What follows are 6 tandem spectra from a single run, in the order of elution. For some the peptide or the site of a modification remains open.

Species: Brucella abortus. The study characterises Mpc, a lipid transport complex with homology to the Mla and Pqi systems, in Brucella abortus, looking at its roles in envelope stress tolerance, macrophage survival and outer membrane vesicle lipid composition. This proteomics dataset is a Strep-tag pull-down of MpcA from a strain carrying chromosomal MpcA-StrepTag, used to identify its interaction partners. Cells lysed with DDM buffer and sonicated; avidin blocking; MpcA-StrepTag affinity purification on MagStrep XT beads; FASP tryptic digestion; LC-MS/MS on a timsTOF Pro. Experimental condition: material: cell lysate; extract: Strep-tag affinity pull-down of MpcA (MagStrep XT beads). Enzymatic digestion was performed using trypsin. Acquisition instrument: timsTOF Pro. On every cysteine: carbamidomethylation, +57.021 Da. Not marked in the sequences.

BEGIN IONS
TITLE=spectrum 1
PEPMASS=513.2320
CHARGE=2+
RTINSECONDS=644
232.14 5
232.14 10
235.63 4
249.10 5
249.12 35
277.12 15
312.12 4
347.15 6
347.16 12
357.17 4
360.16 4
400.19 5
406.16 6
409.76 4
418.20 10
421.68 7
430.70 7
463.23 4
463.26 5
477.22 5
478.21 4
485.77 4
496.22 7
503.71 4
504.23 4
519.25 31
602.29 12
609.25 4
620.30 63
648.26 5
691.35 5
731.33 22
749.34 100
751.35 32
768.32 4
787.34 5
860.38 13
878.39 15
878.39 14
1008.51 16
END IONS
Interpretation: unassigned

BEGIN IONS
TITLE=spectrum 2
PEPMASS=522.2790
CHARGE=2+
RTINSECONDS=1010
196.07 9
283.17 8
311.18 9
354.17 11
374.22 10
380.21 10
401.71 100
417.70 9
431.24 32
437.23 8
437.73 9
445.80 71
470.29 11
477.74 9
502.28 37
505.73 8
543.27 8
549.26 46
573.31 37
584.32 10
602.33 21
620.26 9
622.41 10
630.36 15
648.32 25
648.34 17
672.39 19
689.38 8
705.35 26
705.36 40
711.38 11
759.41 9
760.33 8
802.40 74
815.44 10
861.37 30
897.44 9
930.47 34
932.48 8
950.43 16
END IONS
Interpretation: IGAPGVGTTDR (prob. 99%)
Modified residues: none
Monoisotopic mass: 1042.5407 Da
Protein: Hypothetical peptidase (BruAb1_1746, Q57BC0)
Stretches of unproven order: G7-R11
Peak labels: 401.71 y8++, 437.23 y9++, 549.26 y5, 648.32 y6, 705.35 y7, 802.40 y8, 930.47 y10

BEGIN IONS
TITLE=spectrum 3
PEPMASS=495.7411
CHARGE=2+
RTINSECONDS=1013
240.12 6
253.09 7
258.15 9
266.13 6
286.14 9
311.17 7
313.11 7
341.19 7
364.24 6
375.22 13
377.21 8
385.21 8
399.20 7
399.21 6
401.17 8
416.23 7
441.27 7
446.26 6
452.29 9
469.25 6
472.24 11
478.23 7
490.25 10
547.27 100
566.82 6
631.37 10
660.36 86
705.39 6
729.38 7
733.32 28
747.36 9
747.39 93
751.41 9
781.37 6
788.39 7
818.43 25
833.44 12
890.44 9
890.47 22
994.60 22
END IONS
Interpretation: no peptide assigned

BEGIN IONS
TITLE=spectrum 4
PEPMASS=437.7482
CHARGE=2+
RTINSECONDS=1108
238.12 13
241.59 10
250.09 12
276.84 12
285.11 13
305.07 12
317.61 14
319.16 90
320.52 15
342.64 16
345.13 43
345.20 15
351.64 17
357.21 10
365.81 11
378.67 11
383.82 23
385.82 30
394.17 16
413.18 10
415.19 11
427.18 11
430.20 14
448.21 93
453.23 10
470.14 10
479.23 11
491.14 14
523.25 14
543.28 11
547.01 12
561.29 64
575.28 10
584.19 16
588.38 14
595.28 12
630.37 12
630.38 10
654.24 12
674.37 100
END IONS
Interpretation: TVLIEDGK (prob. 75%); something else (prob. 25%)
Peak labels: 319.16 y3, 430.20 y4-H2O, 448.21 y4, 543.28 y5-H2O, 561.29 y5, 674.37 y6

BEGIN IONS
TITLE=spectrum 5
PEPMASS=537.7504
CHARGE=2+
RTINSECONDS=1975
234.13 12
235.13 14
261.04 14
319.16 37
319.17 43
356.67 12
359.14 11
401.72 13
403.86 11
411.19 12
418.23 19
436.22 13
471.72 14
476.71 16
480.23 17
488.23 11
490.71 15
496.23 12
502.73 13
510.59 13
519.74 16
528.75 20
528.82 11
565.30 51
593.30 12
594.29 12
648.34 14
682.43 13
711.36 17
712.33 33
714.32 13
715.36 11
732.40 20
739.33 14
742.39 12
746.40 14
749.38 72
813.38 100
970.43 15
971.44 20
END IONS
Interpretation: not identified

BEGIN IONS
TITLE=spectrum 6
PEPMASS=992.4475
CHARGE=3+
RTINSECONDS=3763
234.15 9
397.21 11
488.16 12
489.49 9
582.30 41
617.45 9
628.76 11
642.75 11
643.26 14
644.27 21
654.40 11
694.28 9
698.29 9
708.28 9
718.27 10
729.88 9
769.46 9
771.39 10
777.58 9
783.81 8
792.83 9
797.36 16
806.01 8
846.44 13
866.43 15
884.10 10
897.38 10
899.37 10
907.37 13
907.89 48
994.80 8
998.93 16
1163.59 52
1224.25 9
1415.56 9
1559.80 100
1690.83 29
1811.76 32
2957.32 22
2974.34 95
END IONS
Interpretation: not identified
Part of the spectrum fits: SHCIAEVENDEMPADLPSLAADFVESK (3+, m/z 992.12): 698.29 b6, 797.36 b7, 866.43 y8, 1163.59 y11, 1415.56 b12, 1559.80 y15, 1690.83 y16, 1811.76 b16